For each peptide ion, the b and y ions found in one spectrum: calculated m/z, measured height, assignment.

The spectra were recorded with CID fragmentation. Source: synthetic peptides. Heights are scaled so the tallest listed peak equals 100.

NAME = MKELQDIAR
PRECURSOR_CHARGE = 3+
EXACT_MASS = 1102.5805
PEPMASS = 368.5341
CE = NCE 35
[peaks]
peak 123.582 / 1 = y2^2+
peak 175.119 / 27 = y1
peak 180.124 / 1 = y3^2+
peak 195.096 / 4 = b3^2+
peak 237.637 / 5 = y4^2+
peak 246.156 / 22 = y2
peak 251.638 / 6 = b4^2+
peak 260.143 / 5 = b2
peak 301.666 / 8 = y5^2+
peak 315.668 / 23 = b5^2+
peak 358.208 / 8 = y6^2+
peak 359.240 / 100 = y3
peak 373.181 / 7 = b6^2+
peak 422.730 / 11 = y7^2+
peak 429.723 / 19 = b7^2+
peak 465.242 / 14 = b8^2+
peak 474.267 / 44 = y4
peak 486.777 / 98 = y8^2+
peak 602.326 / 2 = y5
peak 630.328 / 6 = b5
peak 715.410 / 1 = y6
peak 745.355 / 5 = b6
peak 844.452 / 1 = y7
peak 858.439 / 1 = b7
END

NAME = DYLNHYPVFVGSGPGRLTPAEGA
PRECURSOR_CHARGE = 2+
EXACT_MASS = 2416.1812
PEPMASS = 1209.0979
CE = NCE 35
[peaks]
peak 347.156 / 1 = y4
peak 392.182 / 1 = b3
peak 444.209 / 4 = y5
peak 506.225 / 1 = b4
peak 513.272 / 1 = y11^2+
peak 545.257 / 2 = y6
peak 585.299 / 1 = y13^2+
peak 634.833 / 1 = y14^2+
peak 643.283 / 11 = b5
peak 653.317 / 1 = b11^2+
peak 658.341 / 1 = y7
peak 696.833 / 1 = b12^2+
peak 708.367 / 1 = y15^2+
peak 725.344 / 1 = b13^2+
peak 757.902 / 1 = y16^2+
peak 802.381 / 1 = b15^2+
peak 806.347 / 39 = b6
peak 806.428 / 39 = y17^2+
peak 814.442 / 1 = y8
peak 871.463 / 1 = y9
peak 880.431 / 1 = b16^2+
peak 887.960 / 2 = y18^2+
peak 903.400 / 1 = b7
peak 936.973 / 1 = b17^2+
peak 956.489 / 7 = y19^2+
peak 968.516 / 5 = y10
peak 987.497 / 10 = b18^2+
peak 1002.468 / 6 = b8
peak 1013.511 / 6 = y20^2+
peak 1025.537 / 7 = y11
peak 1036.023 / 1 = b19^2+
peak 1070.053 / 3 = y21^2+
peak 1071.542 / 5 = b20^2+
peak 1112.569 / 4 = y12
peak 1136.063 / 19 = b21^2+
peak 1149.536 / 5 = b9
peak 1151.584 / 41 = y22^2+
peak 1164.574 / 5 = b22^2+
peak 1169.591 / 32 = y13
peak 1248.605 / 10 = b10
peak 1268.659 / 9 = y14
peak 1305.626 / 2 = b11
peak 1392.658 / 2 = b12
peak 1415.728 / 14 = y15
peak 1449.680 / 2 = b13
peak 1514.796 / 3 = y16
peak 1546.733 / 1 = b14
peak 1603.754 / 1 = b15
peak 1611.849 / 100 = y17
peak 1759.855 / 1 = b16
peak 1774.912 / 18 = y18
peak 1872.939 / 1 = b17
peak 1911.971 / 1 = y19
peak 1973.987 / 3 = b18
END

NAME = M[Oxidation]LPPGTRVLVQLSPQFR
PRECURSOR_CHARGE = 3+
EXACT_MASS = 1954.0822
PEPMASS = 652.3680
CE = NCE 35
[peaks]
peak 261.127 / 16 = b2
peak 274.153 / 1 = y4^2+
peak 317.669 / 1 = y5^2+
peak 322.187 / 2 = y2
peak 358.180 / 3 = b3
peak 374.211 / 1 = y6^2+
peak 385.205 / 1 = b7^2+
peak 434.739 / 1 = b8^2+
peak 438.240 / 3 = y7^2+
peak 450.246 / 1 = y3
peak 455.232 / 1 = b4
peak 487.775 / 4 = y8^2+
peak 491.281 / 6 = b9^2+
peak 540.815 / 10 = b10^2+
peak 544.317 / 2 = y9^2+
peak 547.299 / 16 = y4
peak 604.845 / 22 = b11^2+
peak 613.301 / 1 = b6
peak 634.331 / 100 = y5
peak 661.387 / 12 = b12^2+
peak 704.903 / 21 = b13^2+
peak 722.425 / 2 = y12^2+
peak 747.415 / 12 = y6
peak 750.936 / 4 = y13^2+
peak 753.429 / 1 = b14^2+
peak 868.471 / 2 = b8
peak 875.473 / 6 = y7
peak 890.993 / 3 = b16^2+
peak 904.531 / 1 = y16^2+
peak 974.542 / 2 = y8
peak 981.555 / 3 = b9
peak 1080.623 / 3 = b10
peak 1087.626 / 1 = y9
peak 1186.694 / 1 = y10
peak 1208.682 / 1 = b11
peak 1408.798 / 1 = b13
END

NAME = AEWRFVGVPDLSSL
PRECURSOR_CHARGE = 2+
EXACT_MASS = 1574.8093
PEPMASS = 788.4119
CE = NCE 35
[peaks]
peak 306.166 / 1 = y3
peak 387.166 / 1 = b3
peak 419.250 / 1 = y4
peak 473.251 / 1 = b8^2+
peak 521.777 / 1 = b9^2+
peak 534.277 / 1 = y5
peak 543.267 / 2 = b4
peak 579.291 / 1 = b10^2+
peak 595.332 / 3 = y11^2+
peak 631.330 / 93 = y6
peak 635.833 / 3 = b11^2+
peak 679.349 / 6 = b12^2+
peak 688.372 / 3 = y12^2+
peak 690.336 / 4 = b5
peak 722.865 / 5 = b13^2+
peak 730.398 / 2 = y7
peak 846.426 / 2 = b7
peak 886.488 / 1 = y9
peak 945.494 / 100 = b8
peak 1033.556 / 1 = y10
peak 1042.547 / 1 = b9
peak 1157.574 / 1 = b10
peak 1189.658 / 1 = y11
peak 1270.658 / 4 = b11
peak 1357.690 / 2 = b12
peak 1375.737 / 1 = y12
peak 1444.722 / 1 = b13
END

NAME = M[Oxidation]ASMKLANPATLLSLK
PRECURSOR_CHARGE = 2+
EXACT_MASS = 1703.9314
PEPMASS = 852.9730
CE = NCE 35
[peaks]
peak 260.197 / 4 = y2
peak 306.112 / 9 = b3
peak 347.229 / 19 = y3
peak 432.209 / 4 = b8^2+
peak 437.152 / 9 = b4
peak 460.313 / 16 = y4
peak 514.311 / 2 = y10^2+
peak 516.254 / 6 = b10^2+
peak 565.247 / 30 = b5
peak 566.778 / 19 = b11^2+
peak 573.397 / 18 = y5
peak 623.320 / 19 = b12^2+
peak 674.445 / 29 = y6
peak 678.331 / 34 = b6
peak 700.421 / 17 = y13^2+
peak 723.378 / 19 = b14^2+
peak 743.937 / 19 = y14^2+
peak 745.482 / 12 = y7
peak 749.368 / 39 = b7
peak 779.455 / 22 = y15^2+
peak 779.920 / 22 = b15^2+
peak 842.535 / 74 = y8
peak 863.411 / 24 = b8
peak 956.578 / 63 = y9
peak 960.464 / 9 = b9
peak 1027.615 / 100 = y10
peak 1031.501 / 11 = b10
peak 1132.549 / 10 = b11
peak 1140.699 / 93 = y11
peak 1245.633 / 4 = b12
peak 1268.794 / 30 = y12
peak 1358.717 / 11 = b13
peak 1399.834 / 10 = y13
peak 1445.749 / 11 = b14
peak 1486.866 / 5 = y14
peak 1557.903 / 6 = y15
peak 1558.833 / 13 = b15
END

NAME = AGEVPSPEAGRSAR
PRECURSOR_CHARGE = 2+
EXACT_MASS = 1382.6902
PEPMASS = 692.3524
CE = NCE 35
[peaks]
peak 246.156 / 1 = y2
peak 258.108 / 7 = b3
peak 333.188 / 2 = y3
peak 357.177 / 3 = b4
peak 373.699 / 1 = y7^2+
peak 422.225 / 6 = y8^2+
peak 454.230 / 1 = b5
peak 465.741 / 2 = y9^2+
peak 489.289 / 1 = y4
peak 514.268 / 28 = y10^2+
peak 526.262 / 1 = b11^2+
peak 541.262 / 1 = b6
peak 546.311 / 2 = y5
peak 563.802 / 100 = y11^2+
peak 605.297 / 1 = b13^2+
peak 617.348 / 17 = y6
peak 628.323 / 5 = y12^2+
peak 638.314 / 1 = b7
peak 656.834 / 2 = y13^2+
peak 746.390 / 1 = y7
peak 767.357 / 5 = b8
peak 838.394 / 1 = b9
peak 843.443 / 4 = y8
peak 895.416 / 1 = b10
peak 930.475 / 2 = y9
peak 1027.528 / 16 = y10
peak 1051.517 / 3 = b11
peak 1126.596 / 1 = y11
peak 1138.549 / 1 = b12
peak 1209.586 / 6 = b13
peak 1255.639 / 1 = y12
END

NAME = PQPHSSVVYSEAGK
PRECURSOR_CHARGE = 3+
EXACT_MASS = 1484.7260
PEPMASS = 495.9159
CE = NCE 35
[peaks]
peak 147.113 / 1 = y1
peak 204.134 / 3 = y2
peak 226.119 / 21 = b2
peak 230.619 / 6 = b4^2+
peak 246.127 / 1 = y5^2+
peak 274.135 / 13 = b5^2+
peak 275.171 / 14 = y3
peak 317.651 / 20 = b6^2+
peak 323.171 / 1 = b3
peak 327.658 / 10 = y6^2+
peak 367.185 / 46 = b7^2+
peak 377.193 / 12 = y7^2+
peak 404.214 / 7 = y4
peak 416.719 / 40 = b8^2+
peak 426.727 / 2 = y8^2+
peak 460.230 / 17 = b4
peak 470.243 / 1 = y9^2+
peak 491.246 / 22 = y5
peak 513.759 / 3 = y10^2+
peak 541.767 / 3 = b10^2+
peak 547.262 / 4 = b5
peak 582.288 / 4 = y11^2+
peak 606.288 / 8 = b11^2+
peak 630.815 / 50 = y12^2+
peak 634.294 / 8 = b6
peak 641.807 / 4 = b12^2+
peak 654.309 / 100 = y6
peak 670.318 / 3 = b13^2+
peak 694.844 / 3 = y13^2+
peak 733.363 / 19 = b7
peak 753.378 / 60 = y7
peak 832.431 / 9 = b8
peak 852.446 / 14 = y8
peak 939.478 / 5 = y9
peak 995.495 / 1 = b9
peak 1026.510 / 3 = y10
END

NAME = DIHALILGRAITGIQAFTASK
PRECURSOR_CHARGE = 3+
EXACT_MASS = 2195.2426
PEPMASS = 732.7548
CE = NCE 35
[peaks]
peak 229.118 / 2 = b2
peak 234.145 / 3 = y2
peak 277.153 / 1 = y5^2+
peak 305.182 / 3 = y3
peak 332.195 / 1 = b6^2+
peak 366.177 / 16 = b3
peak 406.230 / 4 = y4
peak 417.248 / 3 = b8^2+
peak 433.243 / 3 = y8^2+
peak 437.214 / 19 = b4
peak 495.298 / 16 = b9^2+
peak 512.277 / 7 = y10^2+
peak 530.817 / 46 = b10^2+
peak 550.298 / 19 = b5
peak 553.298 / 11 = y5
peak 587.359 / 20 = b11^2+
peak 604.338 / 4 = y12^2+
peak 624.335 / 20 = y6
peak 637.883 / 20 = b12^2+
peak 663.382 / 24 = b6
peak 666.393 / 12 = b13^2+
peak 710.899 / 50 = y14^2+
peak 752.394 / 16 = y7
peak 767.441 / 50 = y15^2+
peak 776.466 / 18 = b7
peak 786.965 / 15 = b15^2+
peak 822.483 / 20 = b16^2+
peak 823.983 / 68 = y16^2+
peak 833.488 / 10 = b8
peak 865.478 / 10 = y8
peak 880.525 / 56 = y17^2+
peak 896.017 / 13 = b17^2+
peak 916.044 / 100 = y18^2+
peak 922.499 / 30 = y9
peak 946.541 / 6 = b18^2+
peak 982.060 / 5 = b19^2+
peak 984.573 / 14 = y19^2+
peak 989.589 / 4 = b9
peak 1023.547 / 38 = y10
peak 1025.576 / 20 = b20^2+
peak 1060.626 / 12 = b10
peak 1136.631 / 4 = y11
peak 1173.710 / 9 = b11
peak 1207.668 / 5 = y12
peak 1274.758 / 4 = b12
peak 1331.779 / 3 = b13
peak 1363.769 / 1 = y13
peak 1420.791 / 1 = y14
peak 1444.863 / 3 = b14
END

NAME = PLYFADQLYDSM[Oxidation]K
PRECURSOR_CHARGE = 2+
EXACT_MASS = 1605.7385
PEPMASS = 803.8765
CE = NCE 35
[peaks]
peak 294.148 / 2 = y2
peak 374.207 / 20 = b3
peak 381.180 / 15 = y3
peak 496.207 / 25 = y4
peak 508.224 / 1 = y8^2+
peak 521.276 / 14 = b4
peak 592.313 / 16 = b5
peak 617.276 / 1 = y10^2+
peak 659.271 / 35 = y5
peak 698.808 / 33 = y11^2+
peak 707.340 / 30 = b6
peak 755.350 / 3 = y12^2+
peak 772.355 / 100 = y6
peak 835.398 / 8 = b7
peak 900.413 / 24 = y7
peak 948.483 / 22 = b8
peak 1015.440 / 45 = y8
peak 1086.477 / 47 = y9
peak 1111.546 / 20 = b9
peak 1226.573 / 23 = b10
peak 1233.546 / 49 = y10
peak 1313.605 / 2 = b11
peak 1396.609 / 46 = y11
peak 1460.640 / 3 = b12
peak 1509.693 / 1 = y12
END

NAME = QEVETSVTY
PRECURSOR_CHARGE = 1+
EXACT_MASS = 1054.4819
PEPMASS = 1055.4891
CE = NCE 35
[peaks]
peak 357.177 / 14 = b3
peak 382.197 / 1 = y3
peak 469.229 / 19 = y4
peak 486.219 / 15 = b4
peak 570.277 / 45 = y5
peak 587.267 / 19 = b5
peak 674.299 / 23 = b6
peak 699.320 / 13 = y6
peak 773.368 / 100 = b7
peak 798.388 / 9 = y7
peak 874.415 / 63 = b8
peak 927.431 / 1 = y8
END

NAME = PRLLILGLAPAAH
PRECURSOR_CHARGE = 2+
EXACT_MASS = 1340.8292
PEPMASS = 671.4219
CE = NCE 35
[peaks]
peak 227.114 / 6 = y2
peak 254.161 / 1 = b2
peak 353.752 / 1 = b6^2+
peak 395.204 / 44 = y4
peak 438.805 / 5 = b8^2+
peak 466.241 / 16 = y5
peak 474.324 / 1 = b9^2+
peak 480.329 / 5 = b4
peak 544.845 / 5 = y11^2+
peak 558.369 / 6 = b11^2+
peak 593.413 / 24 = b5
peak 593.887 / 24 = b12^2+
peak 622.896 / 5 = y12^2+
peak 636.346 / 9 = y7
peak 706.497 / 10 = b6
peak 749.430 / 1 = y8
peak 862.515 / 4 = y9
peak 876.603 / 19 = b8
peak 947.640 / 100 = b9
peak 975.599 / 1 = y10
peak 1044.693 / 1 = b10
peak 1088.683 / 11 = y11
peak 1115.730 / 15 = b11
peak 1186.767 / 86 = b12
END

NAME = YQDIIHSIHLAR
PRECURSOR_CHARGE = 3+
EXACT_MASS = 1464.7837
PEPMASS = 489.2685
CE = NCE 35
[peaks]
peak 175.119 / 2 = y1
peak 180.124 / 1 = y3^2+
peak 246.156 / 2 = y2
peak 248.653 / 6 = y4^2+
peak 292.129 / 25 = b2
peak 305.195 / 1 = y5^2+
peak 348.711 / 5 = y6^2+
peak 359.240 / 5 = y3
peak 407.156 / 7 = b3
peak 417.241 / 15 = y7^2+
peak 429.211 / 6 = b7^2+
peak 473.783 / 17 = y8^2+
peak 485.753 / 1 = b8^2+
peak 496.299 / 7 = y4
peak 520.240 / 2 = b4
peak 530.325 / 17 = y9^2+
peak 554.283 / 4 = b9^2+
peak 587.838 / 100 = y10^2+
peak 609.383 / 4 = y5
peak 610.825 / 2 = b10^2+
peak 633.324 / 6 = b5
peak 646.343 / 1 = b11^2+
peak 651.867 / 12 = y11^2+
peak 696.415 / 7 = y6
peak 770.383 / 2 = b6
peak 833.474 / 3 = y7
peak 857.415 / 1 = b7
peak 946.558 / 1 = y8
peak 970.499 / 1 = b8
peak 1059.642 / 1 = y9
END

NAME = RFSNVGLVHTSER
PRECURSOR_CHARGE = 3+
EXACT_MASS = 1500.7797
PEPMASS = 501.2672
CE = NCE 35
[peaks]
peak 152.584 / 1 = y2^2+
peak 152.592 / 1 = b2^2+
peak 175.119 / 11 = y1
peak 196.100 / 1 = y3^2+
peak 196.108 / 1 = b3^2+
peak 246.624 / 1 = y4^2+
peak 253.130 / 1 = b4^2+
peak 302.664 / 5 = b5^2+
peak 304.162 / 2 = y2
peak 304.177 / 2 = b2
peak 315.154 / 57 = y5^2+
peak 331.174 / 9 = b6^2+
peak 364.688 / 20 = y6^2+
peak 387.716 / 11 = b7^2+
peak 391.194 / 20 = y3
peak 391.209 / 20 = b3
peak 421.230 / 4 = y7^2+
peak 437.251 / 6 = b8^2+
peak 449.741 / 7 = y8^2+
peak 492.241 / 91 = y4
peak 505.252 / 10 = b4
peak 556.296 / 17 = y10^2+
peak 556.304 / 17 = b10^2+
peak 599.812 / 3 = y11^2+
peak 599.820 / 3 = b11^2+
peak 604.320 / 7 = b5
peak 629.300 / 100 = y5
peak 661.342 / 46 = b6
peak 664.341 / 22 = b12^2+
peak 673.347 / 7 = y12^2+
peak 728.369 / 27 = y6
peak 774.426 / 67 = b7
peak 841.453 / 4 = y7
peak 873.494 / 57 = b8
peak 898.474 / 5 = y8
peak 997.543 / 1 = y9
peak 1010.553 / 1 = b9
peak 1111.585 / 1 = y10
peak 1111.601 / 1 = b10
peak 1198.617 / 1 = y11
peak 1198.633 / 1 = b11
END

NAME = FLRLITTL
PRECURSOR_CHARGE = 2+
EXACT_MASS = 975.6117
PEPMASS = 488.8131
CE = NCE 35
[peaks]
peak 233.150 / 42 = y2
peak 261.160 / 6 = b2
peak 322.218 / 1 = b5^2+
peak 334.197 / 39 = y3
peak 358.737 / 1 = y6^2+
peak 372.742 / 2 = b6^2+
peak 417.261 / 11 = b3
peak 423.266 / 58 = b7^2+
peak 447.281 / 3 = y4
peak 530.345 / 6 = b4
peak 560.365 / 7 = y5
peak 643.429 / 100 = b5
peak 716.466 / 19 = y6
peak 744.477 / 56 = b6
peak 829.551 / 1 = y7
peak 845.524 / 47 = b7
END